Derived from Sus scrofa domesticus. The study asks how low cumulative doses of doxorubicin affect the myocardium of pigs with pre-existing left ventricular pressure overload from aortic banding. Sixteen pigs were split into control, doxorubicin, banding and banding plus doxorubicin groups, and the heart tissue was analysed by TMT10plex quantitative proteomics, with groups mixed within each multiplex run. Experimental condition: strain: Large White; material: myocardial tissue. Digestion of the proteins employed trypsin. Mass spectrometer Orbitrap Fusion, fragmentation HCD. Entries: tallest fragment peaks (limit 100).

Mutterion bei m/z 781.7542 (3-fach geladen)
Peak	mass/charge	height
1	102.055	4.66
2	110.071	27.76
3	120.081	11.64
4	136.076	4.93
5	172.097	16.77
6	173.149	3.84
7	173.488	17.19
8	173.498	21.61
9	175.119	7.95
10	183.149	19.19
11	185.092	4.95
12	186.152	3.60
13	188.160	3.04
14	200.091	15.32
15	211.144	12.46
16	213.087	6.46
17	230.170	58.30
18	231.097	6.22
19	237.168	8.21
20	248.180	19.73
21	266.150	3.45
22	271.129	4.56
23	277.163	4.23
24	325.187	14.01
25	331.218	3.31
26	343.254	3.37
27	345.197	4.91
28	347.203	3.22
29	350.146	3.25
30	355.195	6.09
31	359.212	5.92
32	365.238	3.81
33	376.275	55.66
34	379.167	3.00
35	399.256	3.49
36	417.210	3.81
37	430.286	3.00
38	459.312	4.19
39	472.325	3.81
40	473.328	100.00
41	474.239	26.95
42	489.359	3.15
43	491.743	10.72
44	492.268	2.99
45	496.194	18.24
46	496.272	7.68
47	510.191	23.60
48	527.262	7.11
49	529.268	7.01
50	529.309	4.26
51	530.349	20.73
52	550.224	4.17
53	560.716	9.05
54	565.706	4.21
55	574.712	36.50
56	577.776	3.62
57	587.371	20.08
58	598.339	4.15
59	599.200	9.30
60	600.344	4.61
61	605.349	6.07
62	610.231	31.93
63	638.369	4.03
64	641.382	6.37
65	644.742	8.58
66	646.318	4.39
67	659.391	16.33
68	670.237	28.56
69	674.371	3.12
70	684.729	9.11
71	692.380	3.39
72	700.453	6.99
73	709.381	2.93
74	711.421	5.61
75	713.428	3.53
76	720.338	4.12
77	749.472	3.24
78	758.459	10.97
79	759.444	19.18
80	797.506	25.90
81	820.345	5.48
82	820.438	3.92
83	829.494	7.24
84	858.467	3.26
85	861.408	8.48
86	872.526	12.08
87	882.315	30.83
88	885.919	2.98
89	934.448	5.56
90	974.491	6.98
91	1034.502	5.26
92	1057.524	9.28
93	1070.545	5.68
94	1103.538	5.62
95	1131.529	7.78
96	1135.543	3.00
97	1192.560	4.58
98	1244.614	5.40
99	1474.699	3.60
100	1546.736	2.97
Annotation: imm E at 102.06, y1 at 175.12, tag ion at 230.17, b1 at 331.22, y7++ at 417.21, b2 at 430.29, y6 at 720.34, b5 at 759.44, b6 at 872.53, y10 at 1034.50, y11 at 1135.54
Match: (+229.16)-TVLSELPPAATGSGLATNVC(+57.02)R - fairly high, 90%
Theoretical neutral mass: 2342.2467 Da; Error: -2.5 ppm; Share of listed intensity explained: 12%; Bond coverage: 9 of 20; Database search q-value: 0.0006; Observed mass: 2342.241 Da; Order not fixed by the main ion series: L3-E5, P7-A10, G12-G14, A16-C20